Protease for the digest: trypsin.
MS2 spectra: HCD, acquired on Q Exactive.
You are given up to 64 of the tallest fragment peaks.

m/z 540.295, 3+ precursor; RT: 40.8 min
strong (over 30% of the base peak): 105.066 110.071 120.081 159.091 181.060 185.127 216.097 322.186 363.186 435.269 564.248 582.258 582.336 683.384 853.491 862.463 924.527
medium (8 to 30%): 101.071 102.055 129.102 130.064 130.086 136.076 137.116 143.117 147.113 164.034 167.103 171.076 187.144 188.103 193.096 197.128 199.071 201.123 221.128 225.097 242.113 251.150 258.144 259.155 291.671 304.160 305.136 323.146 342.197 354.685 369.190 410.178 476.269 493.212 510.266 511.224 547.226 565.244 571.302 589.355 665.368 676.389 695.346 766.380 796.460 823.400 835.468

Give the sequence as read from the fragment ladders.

For precursor m/z 540.295 and charge 3+: neutral mass 1617.863 Da.

y ions in order from the C-terminus, measured from water plus a proton (19.018):
y1 185.127: +166.109 = R(+10.01)
y2 322.186: +137.059 = H
y3 435.269: +113.083 = L/I
y4 582.336: +147.067 = F
y5 683.384: +101.048 = T
y7 853.491: +170.107 = possibly A + V, or G + L/I
y8 924.527: +71.036 = A
Step from the final y ion to the whole peptide (MH+): 694.34 = residues not identified by this step

The b series is read from the N-terminus and starts from a proton (1.007):
b(n) 323.146: +322.139 = residues not identified by this step
b(n) 410.178: +87.032 = S
b(n) 511.224: +101.046 = T
b(n) 582.258: +71.034 = A
b(n) 695.346: +113.088 = L/I
b(n) 766.380: +71.034 = A
b(n) 823.400: +57.020 = G

Between the cleavages of b 823.400 and y 683.384, by the precursor mass: 113.09 = L/I

That gives (322.139 Da)STALAGLTFLHR[+10.0083]; these steps do not settle the rest. Leu and Ile weigh the same, so both are written L.

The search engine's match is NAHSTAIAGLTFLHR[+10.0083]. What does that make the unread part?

322.139: NAH, 322.139 by calculation
Its calculated mass is 1617.861 Da, and the precursor gives 1617.863.

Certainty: confident
Peak labels: Imm-H = 110.071 | Imm-F = 120.081 | y1 = 185.127 | int. HS = 225.097 | int. LH = 251.150 | y4^2+ = 291.671 | b3-H2O = 305.136 | y2 = 322.186 | b3 = 323.146 | y5^2+ = 342.197 | b4 = 410.178 | y3 = 435.269 | b5-H2O = 493.212 | b11-H2O^2+ = 510.266 | b5 = 511.224 | b6-H2O = 564.248 | b6 = 582.258 | y4 = 582.336 | y5-H2O = 665.368 | y5 = 683.384 | b7 = 695.346 | b8 = 766.380 | b9 = 823.400 | y7 = 853.491 | y8 = 924.527